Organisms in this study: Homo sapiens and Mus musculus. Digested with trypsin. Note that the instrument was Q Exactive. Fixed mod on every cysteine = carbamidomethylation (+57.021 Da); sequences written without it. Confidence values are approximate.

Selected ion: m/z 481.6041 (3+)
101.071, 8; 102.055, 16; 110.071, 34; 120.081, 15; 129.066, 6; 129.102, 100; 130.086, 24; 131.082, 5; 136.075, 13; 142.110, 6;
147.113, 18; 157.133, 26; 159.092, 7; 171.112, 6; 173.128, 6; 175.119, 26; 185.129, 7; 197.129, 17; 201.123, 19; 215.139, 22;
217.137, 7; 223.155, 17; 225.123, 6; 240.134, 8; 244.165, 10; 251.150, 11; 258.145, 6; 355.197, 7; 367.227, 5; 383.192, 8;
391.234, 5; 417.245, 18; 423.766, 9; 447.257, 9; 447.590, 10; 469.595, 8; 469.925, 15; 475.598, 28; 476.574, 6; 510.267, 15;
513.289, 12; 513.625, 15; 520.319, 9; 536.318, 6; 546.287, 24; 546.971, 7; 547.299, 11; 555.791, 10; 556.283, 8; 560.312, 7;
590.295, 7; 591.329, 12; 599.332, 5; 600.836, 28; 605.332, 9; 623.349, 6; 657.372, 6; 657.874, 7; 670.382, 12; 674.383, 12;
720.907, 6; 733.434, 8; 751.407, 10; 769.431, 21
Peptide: EIERLQKEIER, probability 99%
Modified residues: none
Calculated mass: 1441.7889 Da
Intensity explained: 31%
Backbone bonds with an ion: 7 of 10
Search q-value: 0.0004
Organism: Homo sapiens
Measured neutral mass: 1441.790 Da
Residues whose order the peaks leave open: R4-Q6, I9-E10
Marked peaks:
y1	175.119
y3	417.245
y4	546.287
y5	674.383
y8 2+	536.318
y9 2+	600.836
y10 2+	657.372
b6	769.431
b2-H2O	225.123
b4-H2O	510.267
b5-H2O	623.349
b6-H2O	751.407
a1	102.055
a2	215.139
prec-H2O 3+	475.598
imm Q	101.071
y10 2+ 13C	657.874